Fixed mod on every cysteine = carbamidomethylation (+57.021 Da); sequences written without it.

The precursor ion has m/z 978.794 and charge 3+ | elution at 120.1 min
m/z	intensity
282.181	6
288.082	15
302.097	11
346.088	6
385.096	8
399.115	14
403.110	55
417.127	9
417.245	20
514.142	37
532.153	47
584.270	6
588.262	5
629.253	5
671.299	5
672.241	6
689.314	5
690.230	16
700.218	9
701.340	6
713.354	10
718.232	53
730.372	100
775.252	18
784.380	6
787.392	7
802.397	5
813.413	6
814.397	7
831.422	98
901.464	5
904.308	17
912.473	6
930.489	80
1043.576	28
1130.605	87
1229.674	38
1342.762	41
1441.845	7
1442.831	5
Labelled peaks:
- 288.082: int. GDD
- 302.097: b3+
- 346.088: int. DDD
- 399.115: b4-H2O+
- 403.110: int. GDDD
- 417.127: b4+
- 417.245: y4+
- 514.142: b5-H2O+
- 532.153: b5+
- 584.270: int. PTDNGV
- 700.218: b6-H2O+
- 713.354: y7-NH3+
- 718.232: b6+
- 730.372: y7+
- 813.413: y8-H2O+
- 814.397: y8-NH3+
- 831.422: y8+
- 904.308: b7+
- 912.473: y9-H2O+
- 930.489: y9+
- 1043.576: y10+
- 1130.605: y11+
- 1229.674: y12+
- 1342.762: y13+
- 1441.845: y14+
Possible identities:
1) [Acetyl]-SGDDDWWTSSNEAVLVSLVTPTDNGVK (99%)
Chemical formula: C127H192N32O48
Share of listed intensity explained: 88%
Bonds covered: 14 of 26
Source protein: Histone acetyltransferase type B catalytic subunit (SMACR_08892, A0A8S9A613)
Species: Sordaria macrospora

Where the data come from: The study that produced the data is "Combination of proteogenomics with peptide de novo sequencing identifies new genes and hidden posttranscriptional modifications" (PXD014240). The sample was taken from Sordaria macrospora. Experimental condition: strain: R19027 (wild type); genotype: wild type; genome: PRJNA391581; material: mycelium; time: 7 days; medium: BMM liquid medium; method: trypsin digestion, pH 8. Proteins were proteolysed with trypsin.